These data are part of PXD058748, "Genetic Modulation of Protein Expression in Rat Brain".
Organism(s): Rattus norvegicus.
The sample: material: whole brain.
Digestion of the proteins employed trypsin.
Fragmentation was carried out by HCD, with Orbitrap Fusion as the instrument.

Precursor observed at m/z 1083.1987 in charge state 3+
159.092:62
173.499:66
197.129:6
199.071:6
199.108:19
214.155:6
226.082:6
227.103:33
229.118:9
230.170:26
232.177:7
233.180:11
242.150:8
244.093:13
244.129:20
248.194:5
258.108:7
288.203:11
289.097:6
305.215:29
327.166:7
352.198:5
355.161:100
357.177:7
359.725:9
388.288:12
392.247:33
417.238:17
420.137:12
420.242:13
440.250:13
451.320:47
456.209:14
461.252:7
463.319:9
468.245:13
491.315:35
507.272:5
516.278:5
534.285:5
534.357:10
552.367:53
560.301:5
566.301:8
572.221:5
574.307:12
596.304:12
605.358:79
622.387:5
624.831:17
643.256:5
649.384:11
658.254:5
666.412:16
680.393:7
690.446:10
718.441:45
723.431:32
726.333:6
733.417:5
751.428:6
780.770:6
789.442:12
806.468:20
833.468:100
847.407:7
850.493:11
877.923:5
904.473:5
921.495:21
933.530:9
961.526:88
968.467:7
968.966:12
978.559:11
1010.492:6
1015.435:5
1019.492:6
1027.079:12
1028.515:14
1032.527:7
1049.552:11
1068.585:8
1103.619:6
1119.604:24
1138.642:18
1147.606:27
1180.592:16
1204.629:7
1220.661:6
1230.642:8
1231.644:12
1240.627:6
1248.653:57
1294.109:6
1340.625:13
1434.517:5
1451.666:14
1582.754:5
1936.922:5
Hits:
1) (+304.21)-SVNLDQWTPEQIQC(+57.02)MQDM(+15.99)GNTK(+304.21) (confidence 45%)
2) (+304.21)-SVNLDQWTPEQIQC(+57.02)M(+15.99)QDMGNTK(+304.21) (confidence 40%)
Protein: Small ArfGAP 1 (Smap1, A0ABK0L9X6) | Organism: Rattus norvegicus | Observed mass: 3246.574 Da
Peak labels under the best match: b5 833.47 | int(PEQ) 355.16 | b6 961.53 | b3 605.36 | immonium W 159.09 | b8 1248.65 | y2 552.37 | y1 451.32 | b4 718.44 | b2 491.32 | int(PE) 227.10 | b1 392.25 | y4 723.43 | cleaved tag 305.22 | b7 1147.61 | a7 1119.60 | y6-CH4SO 921.50 | y5-CH4SO 806.47 | int(TP) 199.11 | y8-CH4SO 1180.59 | y3 666.41 | int(TPEQ) 456.21 | int(DQ) 244.09 | y9-CH4SO 1340.63 | int(PEQI) 468.25 | b8-H2O isotope 1231.64 | int(QC(+57.02)M) 420.14 | int(PEQIQ) 596.30 | y7-CH4SO 1049.55 | y3-NH3 649.38 | y2-H2O 534.36 | a4 690.45 | a6 933.53 | int(LD) 229.12 | a2 463.32 | b8-H2O 1230.64 | int(QI) 242.15 | y6-NH3 968.47 | int(LDQ) 357.18 | int(EQ) 258.11 | a8 1220.66 | int(QC(+57.02)) 289.10 | int(QI-CO) 214.16